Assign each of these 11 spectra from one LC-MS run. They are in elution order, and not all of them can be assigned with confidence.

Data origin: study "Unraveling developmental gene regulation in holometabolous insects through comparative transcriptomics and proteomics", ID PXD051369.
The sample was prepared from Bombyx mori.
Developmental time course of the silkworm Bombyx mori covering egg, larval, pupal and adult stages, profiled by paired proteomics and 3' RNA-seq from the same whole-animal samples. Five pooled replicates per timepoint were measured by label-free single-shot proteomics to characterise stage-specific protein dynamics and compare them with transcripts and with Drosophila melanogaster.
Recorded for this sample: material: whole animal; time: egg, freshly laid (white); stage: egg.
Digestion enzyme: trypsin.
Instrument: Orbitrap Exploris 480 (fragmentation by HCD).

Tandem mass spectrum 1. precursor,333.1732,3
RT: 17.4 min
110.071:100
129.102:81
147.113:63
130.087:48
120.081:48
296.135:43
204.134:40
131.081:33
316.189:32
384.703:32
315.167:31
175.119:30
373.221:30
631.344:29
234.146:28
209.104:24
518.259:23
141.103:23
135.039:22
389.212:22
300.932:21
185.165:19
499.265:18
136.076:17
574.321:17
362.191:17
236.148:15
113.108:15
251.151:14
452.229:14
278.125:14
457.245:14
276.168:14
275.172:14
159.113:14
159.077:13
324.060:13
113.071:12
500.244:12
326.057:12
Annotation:
* 147.113 = y1
* 275.172 = y3
* 518.259 = y5
* 631.344 = y6
* 384.703 = y7++
* 159.077 = b2
* 129.102 = y1-H2O
* 130.087 = y1-NH3
* 315.167 = y4-NH3
* 500.244 = y5-H2O
* 131.081 = a2
* 278.125 = internal-SAH-H2O
* 296.135 = internal-SAH
* 110.071 = H immonium
Plausible peptides: {"ASAHLE(cam)GGAK": "55%"}

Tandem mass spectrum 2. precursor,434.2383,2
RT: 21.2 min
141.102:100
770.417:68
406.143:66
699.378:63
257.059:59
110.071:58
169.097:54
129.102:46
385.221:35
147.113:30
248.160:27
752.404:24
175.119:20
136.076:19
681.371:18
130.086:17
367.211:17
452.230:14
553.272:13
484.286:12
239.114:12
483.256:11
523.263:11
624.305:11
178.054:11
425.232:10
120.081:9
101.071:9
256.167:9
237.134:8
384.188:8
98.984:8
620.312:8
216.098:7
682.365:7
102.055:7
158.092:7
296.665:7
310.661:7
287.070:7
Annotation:
* 147.113 = y1
* 248.160 = y2
* 385.221 = y3
* 484.286 = y4
* 699.378 = y6
* 770.417 = y7
* 169.097 = b2
* 384.188 = b4
* 483.256 = b5
* 620.312 = b6
* 310.661 = b6++
* 129.102 = y1-H2O
* 130.086 = y1-NH3
* 367.211 = y3-H2O
* 681.371 = y6-H2O
* 752.404 = y7-H2O
* 141.102 = a2
* 425.232 = precursor-H2O++
* 216.098 = internal-SQ
* 237.134 = internal-VH
* 239.114 = internal-HT
* 101.071 = Q immonium
* 110.071 = H immonium
Plausible peptides: {"PASQVHTK": "99%"}

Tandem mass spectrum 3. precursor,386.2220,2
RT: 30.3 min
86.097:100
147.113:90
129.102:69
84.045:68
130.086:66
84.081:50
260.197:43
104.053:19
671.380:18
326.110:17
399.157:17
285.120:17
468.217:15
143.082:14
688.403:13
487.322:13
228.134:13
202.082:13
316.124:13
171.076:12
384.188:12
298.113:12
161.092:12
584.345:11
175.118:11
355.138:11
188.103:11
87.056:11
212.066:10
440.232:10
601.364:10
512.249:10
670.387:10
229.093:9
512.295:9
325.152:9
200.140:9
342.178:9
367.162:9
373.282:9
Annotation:
* 147.113 = y1
* 260.197 = y2
* 373.282 = y3
* 487.322 = y4
* 601.364 = y5
* 688.403 = y6
* 171.076 = b2
* 285.120 = b3
* 399.157 = b4
* 512.249 = b5
* 129.102 = y1-H2O
* 130.086 = y1-NH3
* 584.345 = y5-NH3
* 670.387 = y6-H2O
* 671.380 = y6-NH3
* 143.082 = a2
* 200.140 = internal-NI-CO
* 202.082 = internal-SN
* 228.134 = internal-NI
* 229.093 = internal-NN
* 298.113 = internal-SNN-H2O
* 316.124 = internal-SNN
* 342.178 = internal-NNI
* 84.081 = K-NH3 immonium
* 86.097 = L/I immonium
* 87.056 = N immonium
Plausible peptides: {"T(-h2o)SNNIIK": "85%"}

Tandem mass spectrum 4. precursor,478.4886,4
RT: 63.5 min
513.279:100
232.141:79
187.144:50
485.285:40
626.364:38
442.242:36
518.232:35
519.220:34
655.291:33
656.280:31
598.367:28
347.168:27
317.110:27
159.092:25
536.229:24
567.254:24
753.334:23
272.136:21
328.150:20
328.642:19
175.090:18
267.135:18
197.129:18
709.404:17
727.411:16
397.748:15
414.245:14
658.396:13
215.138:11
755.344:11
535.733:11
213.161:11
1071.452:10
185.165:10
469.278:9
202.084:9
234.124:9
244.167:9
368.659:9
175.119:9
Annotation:
* 175.119 = y1
* 232.141 = y2
* 347.168 = y3
* 519.220 = y5
* 656.280 = y6
* 328.642 = y6++
* 755.344 = y7
* 1071.452 = y10
* 536.229 = y10++
* 272.136 = b2
* 442.242 = b4
* 513.279 = b5
* 626.364 = b6
* 727.411 = b7
* 709.404 = b7-H2O
* 414.245 = a4
* 485.285 = a5
* 598.367 = a6
* 187.144 = internal-LT-CO
* 197.129 = internal-LT-H2O
* 202.084 = internal-SN
* 215.138 = internal-LT
* 317.110 = internal-SND
Plausible peptides: {"RDGLALTLSNDVHGN(deam)DGR": "60%", "RDGLALTLSN(deam)DVHGNDGR": "25%"}
The peaks do not settle the modification site.

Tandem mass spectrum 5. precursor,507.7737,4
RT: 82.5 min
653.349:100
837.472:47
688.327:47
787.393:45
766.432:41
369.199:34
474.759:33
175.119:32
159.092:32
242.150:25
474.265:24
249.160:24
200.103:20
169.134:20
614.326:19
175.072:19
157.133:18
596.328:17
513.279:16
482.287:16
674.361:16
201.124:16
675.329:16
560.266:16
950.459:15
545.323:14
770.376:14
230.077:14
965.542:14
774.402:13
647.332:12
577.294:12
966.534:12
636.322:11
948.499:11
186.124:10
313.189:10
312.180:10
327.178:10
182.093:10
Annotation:
* 175.119 = y1
* 312.180 = y2
* 369.199 = y3
* 482.287 = y4
* 596.328 = y5
* 653.349 = y6
* 327.178 = y6++
* 766.432 = y7
* 837.472 = y8
* 560.266 = b5
* 688.327 = b6
* 787.393 = b7
* 950.459 = b8
* 636.322 = y6-NH3
* 948.499 = y9-NH3
* 474.759 = y9-NH3++
* 770.376 = b7-NH3
* 175.072 = a2
* 200.103 = internal-AQ
* 242.150 = internal-IQ
* 313.189 = internal-IQA
Plausible peptides: {"DSTK(cam)AQVYIQAIGNLGHR": "45%", "(cam)-DSTKAQVYIQAIGNLGHR": "25%"}
The peaks do not settle the modification site.

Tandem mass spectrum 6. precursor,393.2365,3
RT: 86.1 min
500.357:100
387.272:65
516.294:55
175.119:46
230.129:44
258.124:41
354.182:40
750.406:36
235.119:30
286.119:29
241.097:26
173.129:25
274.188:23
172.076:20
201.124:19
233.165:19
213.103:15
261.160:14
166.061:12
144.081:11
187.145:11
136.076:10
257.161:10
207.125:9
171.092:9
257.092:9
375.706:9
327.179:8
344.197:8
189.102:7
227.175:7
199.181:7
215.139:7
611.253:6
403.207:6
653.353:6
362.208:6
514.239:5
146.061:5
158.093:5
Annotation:
* 175.119 = y1
* 516.294 = y4
* 653.353 = y5
* 327.179 = y5++
* 750.406 = y6
* 375.706 = y6++
* 201.124 = b2
* 158.093 = y1-NH3
* 173.129 = a2
Plausible peptides: {"LSLLPHPFPR at M+1": "99%"}

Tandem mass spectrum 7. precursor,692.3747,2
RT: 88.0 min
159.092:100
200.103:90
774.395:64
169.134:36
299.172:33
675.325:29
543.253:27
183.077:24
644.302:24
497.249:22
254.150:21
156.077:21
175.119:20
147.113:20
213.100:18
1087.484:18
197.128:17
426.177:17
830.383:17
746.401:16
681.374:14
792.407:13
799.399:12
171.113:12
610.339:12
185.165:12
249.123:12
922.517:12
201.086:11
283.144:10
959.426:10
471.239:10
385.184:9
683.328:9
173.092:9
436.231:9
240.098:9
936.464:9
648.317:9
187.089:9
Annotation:
* 156.077 = y1
* 213.100 = y2
* 497.249 = y5
* 610.339 = y6
* 681.374 = y7
* 922.517 = y9
* 200.103 = b2
* 299.172 = b3
* 792.407 = y8-NH3
* 183.077 = b2-NH3
Plausible peptides: {"AQVYIQAIGNLGH": "99%"}

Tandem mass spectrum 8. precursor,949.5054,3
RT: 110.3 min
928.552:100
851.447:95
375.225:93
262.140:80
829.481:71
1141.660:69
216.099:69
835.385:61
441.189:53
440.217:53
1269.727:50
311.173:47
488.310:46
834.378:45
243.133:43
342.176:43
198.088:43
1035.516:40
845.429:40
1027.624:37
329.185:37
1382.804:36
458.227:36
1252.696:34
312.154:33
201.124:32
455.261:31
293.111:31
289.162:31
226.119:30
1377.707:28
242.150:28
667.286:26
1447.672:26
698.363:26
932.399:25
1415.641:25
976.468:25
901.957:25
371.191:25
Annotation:
* 262.140 = y2
* 375.225 = y3
* 488.310 = y4
* 829.481 = y7
* 928.552 = y8
* 1027.624 = y9
* 1141.660 = y10
* 1269.727 = y11
* 1382.804 = y12
* 216.099 = b2
* 329.185 = b3
* 458.227 = b4
* 1252.696 = y11-NH3
* 198.088 = b2-H2O
* 311.173 = b3-H2O
* 312.154 = b3-NH3
* 440.217 = b4-H2O
* 1447.672 = b13-NH3
* 201.124 = internal-SL
* 242.150 = internal-IQ
* 243.133 = internal-LE
* 342.176 = internal-QNV
* 455.261 = internal-IQNV
Plausible peptides: {"QSLEYESQGK(cam)GSIIQNVVNNLIIDK": "70%", "QSLEYE(cam)SQGKGSIIQNVVNNLIIDK": "5%"}
The peaks do not settle the modification site.

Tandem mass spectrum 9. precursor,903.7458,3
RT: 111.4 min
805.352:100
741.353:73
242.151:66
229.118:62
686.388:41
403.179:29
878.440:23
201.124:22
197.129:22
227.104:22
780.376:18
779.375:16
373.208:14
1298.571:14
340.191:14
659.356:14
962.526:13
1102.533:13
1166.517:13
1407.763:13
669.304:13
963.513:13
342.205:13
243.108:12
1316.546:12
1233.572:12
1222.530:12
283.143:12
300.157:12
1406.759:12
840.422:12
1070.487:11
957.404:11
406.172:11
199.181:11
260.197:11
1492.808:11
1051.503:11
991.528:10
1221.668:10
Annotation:
* 805.352 = y6
* 403.179 = y6++
* 1166.517 = y9
* 229.118 = b2
* 342.205 = b3
* 741.353 = y6-CH4SO
* 840.422 = y7-CH4SO
* 201.124 = a2
Plausible peptides: {"VEIPELAEEC(cam)QLMDFVPEQEM(ox)R at M+1": "80%", "VEIPELAEEC(cam)Q(deam)LMDFVPEQEM(ox)R": "5%"}
The 1 Da shift has two readings: isotope or deamidation.

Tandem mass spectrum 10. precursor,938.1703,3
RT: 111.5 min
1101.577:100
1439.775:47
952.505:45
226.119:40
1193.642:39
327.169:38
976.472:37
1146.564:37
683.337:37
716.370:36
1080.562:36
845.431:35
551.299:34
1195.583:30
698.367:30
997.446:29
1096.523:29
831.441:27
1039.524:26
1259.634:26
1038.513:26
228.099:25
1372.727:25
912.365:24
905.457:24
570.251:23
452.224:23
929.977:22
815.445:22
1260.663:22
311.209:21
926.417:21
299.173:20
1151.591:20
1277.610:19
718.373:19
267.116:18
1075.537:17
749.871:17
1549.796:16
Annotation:
* 905.457 = y8
* 1101.577 = y10
* 551.299 = y10++
* 1439.775 = y14
* 1146.564 = b10
* 1259.634 = b11
* 1372.727 = b12
* 1151.591 = y22-H2O++
* 226.119 = internal-PAG
Plausible peptides: {"LLQHEFFSSGILPAGLPVSC(cam)LTTAPR at M+1": "60%"}

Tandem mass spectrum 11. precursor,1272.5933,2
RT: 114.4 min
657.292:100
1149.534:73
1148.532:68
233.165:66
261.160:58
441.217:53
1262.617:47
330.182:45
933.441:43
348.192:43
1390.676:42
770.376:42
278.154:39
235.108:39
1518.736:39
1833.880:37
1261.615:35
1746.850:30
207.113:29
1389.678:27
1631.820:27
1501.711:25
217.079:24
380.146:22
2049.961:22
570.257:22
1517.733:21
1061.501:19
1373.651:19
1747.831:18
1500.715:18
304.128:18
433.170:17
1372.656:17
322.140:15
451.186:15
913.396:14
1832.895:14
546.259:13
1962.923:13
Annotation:
* 278.154 = y2
* 441.217 = y3
* 570.257 = y4
* 657.292 = y5
* 770.376 = y6
* 933.441 = y7
* 1061.501 = y8
* 1148.532 = y9
* 1261.615 = y10
* 1389.678 = y11
* 261.160 = b2
* 348.192 = b3
* 913.396 = b8
* 1372.656 = y11-NH3
* 1500.715 = y12-H2O
* 330.182 = b3-H2O
* 233.165 = a2
* 207.113 = internal-FS-CO
* 235.108 = internal-FS
* 304.128 = internal-SFS-H2O
* 322.140 = internal-SFS
* 380.146 = internal-SEY
* 451.186 = internal-SFSE
* 1149.534 = y9 13C
* 1262.617 = y10 13C
* 1373.651 = y11-NH3 13C
* 1390.676 = y11 13C
* 1501.711 = y12-H2O 13C
Plausible peptides: {"LFSFSESDLQ(deam)QLSQYISEYMK": "60%", "LFSFSESDLQQ(deam)LSQYISEYMK": "35%"}
The peaks do not settle the modification site.